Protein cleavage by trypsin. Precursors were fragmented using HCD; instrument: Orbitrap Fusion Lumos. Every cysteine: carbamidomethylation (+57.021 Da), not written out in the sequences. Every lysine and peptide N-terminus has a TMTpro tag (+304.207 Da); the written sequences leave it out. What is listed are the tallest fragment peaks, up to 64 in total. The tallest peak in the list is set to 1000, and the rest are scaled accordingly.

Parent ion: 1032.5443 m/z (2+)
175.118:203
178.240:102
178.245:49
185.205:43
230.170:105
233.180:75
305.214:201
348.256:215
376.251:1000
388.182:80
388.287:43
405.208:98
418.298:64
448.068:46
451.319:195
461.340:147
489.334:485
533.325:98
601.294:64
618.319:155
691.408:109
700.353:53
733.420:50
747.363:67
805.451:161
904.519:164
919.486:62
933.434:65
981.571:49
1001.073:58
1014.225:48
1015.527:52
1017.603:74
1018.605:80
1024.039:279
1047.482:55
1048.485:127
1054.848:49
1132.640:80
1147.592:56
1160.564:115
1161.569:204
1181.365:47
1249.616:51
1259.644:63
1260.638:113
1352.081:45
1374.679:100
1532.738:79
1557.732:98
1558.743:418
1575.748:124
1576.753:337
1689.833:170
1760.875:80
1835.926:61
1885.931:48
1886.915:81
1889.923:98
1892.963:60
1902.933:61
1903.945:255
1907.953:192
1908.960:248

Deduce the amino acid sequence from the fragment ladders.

The precursor ion (m/z 1032.5443, charge 2+) has a neutral mass of 2063.074 Da.

y ladder, read from the C-terminal end, beginning with water plus a proton (19.018):
y1 175.118: +156.100 = R
y3 405.208: +230.090 = maybe E + T, or M + V; order not shown
y5 618.319: +213.111 = maybe G + R, or N + V; order not shown
y6 747.363: +129.044 = E
y7 933.434: +186.071 = W
y8 1047.482: +114.048 = N
y9 1160.564: +113.082 = L/I
y10 1259.644: +99.080 = V
y(n) 1575.748: +316.104 = an unresolved gap
Difference between MH+ and the last y ion: 488.33 = maybe A + L/I, after taking off the terminal +304.21; order not shown

b series, N-terminal residue first, counted from a proton (1.007):
b1 376.251: +375.244 = A with the terminal +304.21
b2 489.334: +113.083 = L/I
b(n) 691.408: +202.074 = maybe A + M, or D + S; order not shown
b(n) 805.451: +114.043 = N
b(n) 904.519: +99.068 = V
b(n) 1017.603: +113.084 = L/I

Reading, N- to C-terminus: AL[202.074]NVLNWE[213.111][230.090]R (unresolved stretches are given as masses). Mass does not tell L from I, so L stands for either.

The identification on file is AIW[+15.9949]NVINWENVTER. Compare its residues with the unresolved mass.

202.074 Da is W[+15.9949], whose residues add up to 202.074.
213.111 Da is NV, whose residues add up to 213.111.
230.090 Da is TE, whose residues add up to 230.090.
Its calculated mass is 2063.076 Da, and the precursor gives 2063.074.

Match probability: 90%
Identified fragments: 175.118 [y1 +R] | 405.208 [y3 +TE] | 618.319 [y5 +NV] | 747.363 [y6 +E] | 933.434 [y7 +W] | 1047.482 [y8 +N] | 1160.564 [y9 +I] | 1259.644 [y10 +V] | 1575.748 [y12 +W[+15.9949]N] | 376.251 [b1 +A] | 489.334 [b2 +I] | 691.408 [b3 +W[+15.9949]] | 805.451 [b4 +N] | 904.519 [b5 +V] | 1017.603 [b6 +I] | 388.182 [y3-NH3] | 601.294 [y5-NH3] | 1557.732 [y12-H2O] | 348.256 [a1] | 461.340 [a2] | 305.214 [tag ion] | 1018.605 [b6 13C]